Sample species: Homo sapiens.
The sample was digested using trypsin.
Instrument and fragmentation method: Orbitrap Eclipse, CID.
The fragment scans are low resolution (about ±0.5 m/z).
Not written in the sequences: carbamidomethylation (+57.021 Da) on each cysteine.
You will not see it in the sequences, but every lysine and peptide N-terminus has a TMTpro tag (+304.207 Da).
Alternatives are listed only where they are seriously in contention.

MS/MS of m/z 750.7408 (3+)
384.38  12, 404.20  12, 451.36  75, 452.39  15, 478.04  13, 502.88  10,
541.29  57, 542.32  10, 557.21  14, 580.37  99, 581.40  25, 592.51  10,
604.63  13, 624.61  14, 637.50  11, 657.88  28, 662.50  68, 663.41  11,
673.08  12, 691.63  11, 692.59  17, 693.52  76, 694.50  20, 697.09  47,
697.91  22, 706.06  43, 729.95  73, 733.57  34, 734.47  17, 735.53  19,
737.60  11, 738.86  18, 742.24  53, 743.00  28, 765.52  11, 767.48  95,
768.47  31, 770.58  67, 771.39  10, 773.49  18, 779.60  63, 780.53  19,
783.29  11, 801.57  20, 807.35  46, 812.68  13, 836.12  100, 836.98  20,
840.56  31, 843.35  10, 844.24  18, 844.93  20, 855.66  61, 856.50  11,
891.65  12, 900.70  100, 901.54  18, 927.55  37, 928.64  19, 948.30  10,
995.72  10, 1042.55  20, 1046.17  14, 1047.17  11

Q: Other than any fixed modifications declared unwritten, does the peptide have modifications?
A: No, nothing to report.

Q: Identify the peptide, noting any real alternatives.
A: VHPEPGTWDSFLEK
Probability: 0.99

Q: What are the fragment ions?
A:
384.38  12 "b4²⁺", 404.20  12 "?", 451.36  75 "y1", 452.39  15 "y1 isotope", 478.04  13 "?", 502.88  10 "?",
541.29  57 "b2", 542.32  10 "b2 isotope", 557.21  14 "?", 580.37  99 "y2", 581.40  25 "y2 isotope", 592.51  10 "?",
604.63  13 "?", 624.61  14 "?", 637.50  11 "?", 657.88  28 "?", 662.50  68 "b9²⁺", 663.41  11 "?",
673.08  12 "?", 691.63  11 "?", 692.59  17 "?", 693.52  76 "y3", 694.50  20 "y3 isotope", 697.09  47 "?",
697.91  22 "?", 706.06  43 "b10²⁺", 729.95  73 "?", 733.57  34 "?", 734.47  17 "?", 735.53  19 "?",
737.60  11 "?", 738.86  18 "?", 742.24  53 "y10²⁺", 743.00  28 "?", 765.52  11 "?", 767.48  95 "b4",
768.47  31 "b4 isotope", 770.58  67 "b11-H2O²⁺", 771.39  10 "?", 773.49  18 "?", 779.60  63 "b11²⁺", 780.53  19 "?",
783.29  11 "?", 801.57  20 "?", 807.35  46 "y11²⁺", 812.68  13 "?", 836.12  100 "b12²⁺", 836.98  20 "?",
840.56  31 "y4", 843.35  10 "?", 844.24  18 "?", 844.93  20 "?", 855.66  61 "y12²⁺", 856.50  11 "?",
891.65  12 "b13-H2O²⁺", 900.70  100 "b13²⁺", 901.54  18 "?", 927.55  37 "y5", 928.64  19 "y5 isotope", 948.30  10 "?",
995.72  10 "?", 1042.55  20 "y6", 1046.17  14 "?", 1047.17  11 "?"